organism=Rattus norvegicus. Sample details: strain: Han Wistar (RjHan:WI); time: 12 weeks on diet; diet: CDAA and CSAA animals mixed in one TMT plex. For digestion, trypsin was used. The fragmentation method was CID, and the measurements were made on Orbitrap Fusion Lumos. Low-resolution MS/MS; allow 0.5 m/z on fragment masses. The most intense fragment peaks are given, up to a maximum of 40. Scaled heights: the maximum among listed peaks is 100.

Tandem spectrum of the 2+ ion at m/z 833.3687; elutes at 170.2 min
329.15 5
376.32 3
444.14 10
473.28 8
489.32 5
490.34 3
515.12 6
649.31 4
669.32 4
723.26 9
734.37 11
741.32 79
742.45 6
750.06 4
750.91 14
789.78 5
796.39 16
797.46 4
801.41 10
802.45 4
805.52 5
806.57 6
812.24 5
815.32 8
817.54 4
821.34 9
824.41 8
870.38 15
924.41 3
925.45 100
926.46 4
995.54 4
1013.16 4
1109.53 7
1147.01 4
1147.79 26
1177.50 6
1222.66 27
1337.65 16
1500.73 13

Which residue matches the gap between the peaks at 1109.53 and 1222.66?
That is a gap of 113.13, so it matches leucine or isoleucine (L/I) (residue mass 113.08).

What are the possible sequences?
(+229.16)-TSAC(+57.02)FEPSLDYM(+15.99)
Confidence: very high, 99%

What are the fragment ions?
329.15 is y2; 444.14 is y3; 489.32 is b3; 649.31 is b4; 723.26 is y6-H2O; 741.32 is y6; 742.45 is y6 M+1; 796.39 is b5; 797.46 is b5 M+1; 824.41 is precursor-H2O^2+; 870.38 is y7; 925.45 is b6; 926.46 is b6 M+1; 1109.53 is b8; 1177.50 is y9; 1222.66 is b9; 1337.65 is b10; 1500.73 is b11

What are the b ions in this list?
b3, b4, b5, b6, b8, b9, b10 and b11.